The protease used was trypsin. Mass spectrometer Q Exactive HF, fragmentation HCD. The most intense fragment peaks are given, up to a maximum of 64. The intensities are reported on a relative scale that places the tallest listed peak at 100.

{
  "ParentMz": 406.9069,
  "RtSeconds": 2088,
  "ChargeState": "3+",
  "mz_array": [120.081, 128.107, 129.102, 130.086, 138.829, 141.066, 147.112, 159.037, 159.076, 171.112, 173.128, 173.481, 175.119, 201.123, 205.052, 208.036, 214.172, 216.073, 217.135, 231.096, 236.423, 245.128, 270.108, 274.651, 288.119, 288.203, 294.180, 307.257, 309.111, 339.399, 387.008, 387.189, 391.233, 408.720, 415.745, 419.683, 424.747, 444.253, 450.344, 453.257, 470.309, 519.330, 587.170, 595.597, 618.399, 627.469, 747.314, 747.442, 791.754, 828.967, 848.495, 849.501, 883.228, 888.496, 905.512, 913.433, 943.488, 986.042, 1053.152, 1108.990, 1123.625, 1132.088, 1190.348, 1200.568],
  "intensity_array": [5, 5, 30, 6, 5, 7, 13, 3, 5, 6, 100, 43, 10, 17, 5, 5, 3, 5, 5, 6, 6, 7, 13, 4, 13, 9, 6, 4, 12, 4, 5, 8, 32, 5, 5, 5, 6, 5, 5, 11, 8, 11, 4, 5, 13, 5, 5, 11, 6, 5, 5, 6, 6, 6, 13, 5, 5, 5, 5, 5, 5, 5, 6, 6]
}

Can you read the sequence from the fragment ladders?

For precursor m/z 406.9069 and charge 3+: neutral mass 1217.699 Da.

y ladder, read from the C-terminal end, beginning with water plus a proton (19.018):
y1 147.112: +128.094 = K
y2 294.180: +147.068 = F
y3 391.233: +97.053 = P
y4 519.330: +128.097 = K
y5 618.399: +99.069 = V
y6 747.442: +129.043 = E
y7 848.495: +101.053 = T
y8 905.512: +57.017 = G
MH+ exceeds the last y ion by 313.19, corresponding to a gap, left open

So far the sequence reads (313.19 Da)GTEVKPFK, with masses in place of the unread parts.

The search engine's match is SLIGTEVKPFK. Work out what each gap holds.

313.19: SLI, 313.200 by calculation
Whole peptide: calculated 1217.702 Da, measured 1217.699.

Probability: 0.99
Assigned peaks:
120.081  Imm-F
129.102  y1-H2O
130.086  y1-NH3
141.066  int GT-H2O
147.112  y1
159.076  int GT
171.112  int IG
173.128  a2
201.123  b2
217.135  int PF-CO
231.096  int TE
245.128  int PF
270.108  int GTE-H2O
288.119  int GTE
294.180  y2
387.189  int GTEV
391.233  y3
415.745  y7-H2O^2
424.747  y7^2
444.253  y8-H2O^2
453.257  y8^2
519.330  y4
618.399  y5
747.442  y6
848.495  y7
888.496  y8-NH3
905.512  y8